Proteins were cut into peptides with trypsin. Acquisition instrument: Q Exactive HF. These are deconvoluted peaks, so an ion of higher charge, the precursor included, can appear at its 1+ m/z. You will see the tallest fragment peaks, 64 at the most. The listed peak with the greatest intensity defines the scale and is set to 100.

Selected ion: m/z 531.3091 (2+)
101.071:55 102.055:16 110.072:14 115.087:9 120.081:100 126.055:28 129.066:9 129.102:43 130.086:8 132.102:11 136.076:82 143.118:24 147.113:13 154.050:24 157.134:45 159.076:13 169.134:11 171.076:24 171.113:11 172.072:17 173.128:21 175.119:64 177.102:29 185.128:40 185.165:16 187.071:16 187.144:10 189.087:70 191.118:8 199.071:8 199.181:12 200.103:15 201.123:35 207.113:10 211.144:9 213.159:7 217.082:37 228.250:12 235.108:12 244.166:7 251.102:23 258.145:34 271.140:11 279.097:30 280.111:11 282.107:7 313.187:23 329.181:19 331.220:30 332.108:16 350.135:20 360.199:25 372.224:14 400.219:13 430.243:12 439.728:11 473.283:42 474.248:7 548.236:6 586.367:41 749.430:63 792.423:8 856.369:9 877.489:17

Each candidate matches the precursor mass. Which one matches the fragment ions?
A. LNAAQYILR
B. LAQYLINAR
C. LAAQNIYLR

B, peptide LAQYLINAR. b and y ions matched to peaks: 1 for A, 8 for B and 3 for C.

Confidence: 99%
Fragment assignments:
  175.119 y1+
  360.199 y3+
  473.283 y4+
  586.367 y5+
  749.430 y6+
  877.489 y7+
  185.128 b2+
  313.187 b3+
  157.134 a2+
  101.071 immonium Q
  136.076 immonium Y